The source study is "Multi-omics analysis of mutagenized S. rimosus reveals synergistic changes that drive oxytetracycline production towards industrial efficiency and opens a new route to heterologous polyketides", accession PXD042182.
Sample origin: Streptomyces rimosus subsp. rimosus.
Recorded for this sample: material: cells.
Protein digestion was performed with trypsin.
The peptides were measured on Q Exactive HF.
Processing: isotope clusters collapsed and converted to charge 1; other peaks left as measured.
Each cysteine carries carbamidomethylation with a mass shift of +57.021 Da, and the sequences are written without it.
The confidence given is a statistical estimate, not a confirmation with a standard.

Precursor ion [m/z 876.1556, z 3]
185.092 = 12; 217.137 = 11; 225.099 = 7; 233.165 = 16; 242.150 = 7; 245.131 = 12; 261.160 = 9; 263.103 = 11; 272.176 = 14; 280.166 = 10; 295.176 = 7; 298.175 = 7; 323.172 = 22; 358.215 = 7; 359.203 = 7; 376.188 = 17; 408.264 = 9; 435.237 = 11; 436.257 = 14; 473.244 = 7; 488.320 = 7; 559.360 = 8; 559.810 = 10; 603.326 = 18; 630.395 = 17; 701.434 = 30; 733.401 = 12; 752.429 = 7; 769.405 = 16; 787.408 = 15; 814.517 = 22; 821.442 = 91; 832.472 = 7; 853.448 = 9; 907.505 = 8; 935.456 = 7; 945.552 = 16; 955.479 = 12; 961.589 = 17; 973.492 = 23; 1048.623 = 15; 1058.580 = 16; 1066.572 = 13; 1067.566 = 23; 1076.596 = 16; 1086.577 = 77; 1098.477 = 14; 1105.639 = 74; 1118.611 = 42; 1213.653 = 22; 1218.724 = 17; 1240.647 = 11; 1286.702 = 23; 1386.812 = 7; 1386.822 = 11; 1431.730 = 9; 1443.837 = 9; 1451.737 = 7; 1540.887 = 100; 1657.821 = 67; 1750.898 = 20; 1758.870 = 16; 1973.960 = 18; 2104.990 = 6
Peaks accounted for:
- y4, 488.320
- y5 +A, 559.360
- y6 +A, 630.395
- y7 +A, 701.434
- y8 +L, 814.517
- y9 +F, 961.589
- y10 +S, 1048.623
- y11 +G, 1105.639
- y12 +L, 1218.724
- y14 +PA, 1386.812
- y15 +G, 1443.837
- y16 +P, 1540.887
- b2 +HS, 225.099
- b4 +PL, 435.237
- b6 +PA, 603.326
- b8 +PS, 787.408
- b9 +W, 973.492
- b10 +L, 1086.577
- b12 +PG, 1240.647
- b8-H2O, 769.405
- b9-H2O, 955.479
- a10, 1058.580
- internal SP, 185.092
- internal FL-CO, 233.165
- internal ALG, 242.150
- internal FL, 261.160
- internal SPL-H2O, 280.166
- internal SPL, 298.175
- internal PGPA, 323.172
- internal PGPAL, 436.257
Best hit: HSPLPAPSWLPGPALGSFLAAATVLR
Chance of being right: 99%
PTMs: none
Molecular formula: C124H192N32O31
Calculated monoisotopic mass: 2625.4431 Da
Matched intensity: 52%
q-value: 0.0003
Protein match: N-acetylglucosaminyl-diphospho-decaprenol L-rhamnosyltransferase (wbbL2, A0ABY3YWM8)
Observed mass: 2625.445 Da